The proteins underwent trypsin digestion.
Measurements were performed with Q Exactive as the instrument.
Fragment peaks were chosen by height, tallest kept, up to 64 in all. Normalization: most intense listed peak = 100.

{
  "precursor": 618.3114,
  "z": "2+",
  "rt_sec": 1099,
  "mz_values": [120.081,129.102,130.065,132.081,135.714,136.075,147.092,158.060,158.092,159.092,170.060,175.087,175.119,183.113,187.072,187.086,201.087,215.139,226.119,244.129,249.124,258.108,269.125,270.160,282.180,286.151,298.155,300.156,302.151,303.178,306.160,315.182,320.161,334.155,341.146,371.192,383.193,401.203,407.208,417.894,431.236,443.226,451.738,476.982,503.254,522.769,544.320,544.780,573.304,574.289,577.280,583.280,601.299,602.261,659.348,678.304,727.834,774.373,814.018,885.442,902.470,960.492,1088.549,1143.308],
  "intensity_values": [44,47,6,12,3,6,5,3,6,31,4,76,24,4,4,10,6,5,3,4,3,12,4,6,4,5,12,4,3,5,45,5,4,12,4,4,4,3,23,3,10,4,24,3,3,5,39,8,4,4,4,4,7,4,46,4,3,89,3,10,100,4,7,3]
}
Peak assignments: y1 +R 175.119, y2 +Q 303.178, y3 +Q 431.236, y4 +L 544.320, y5 +D 659.348, y6 +D 774.373, y7 +K 902.470, y7(2+) 451.738, y8 +W 1088.549, y8(2+) 544.780, b2 +FW 334.155, b4 +KD 577.280, y1-NH3 158.092, y2-NH3 286.151, y7-NH3 885.442, y7-NH3(2+) 443.226, a2 306.160, int. KD 244.129, int. WK 315.182, imm. F 120.081, imm. W 159.092
Best match: FWKDDLQQR
Confidence: confident, 99%
Modifications: none; Monoisotopic mass: 1234.6095 Da; Bond coverage: 8 of 8; Measured neutral mass: 1234.608 Da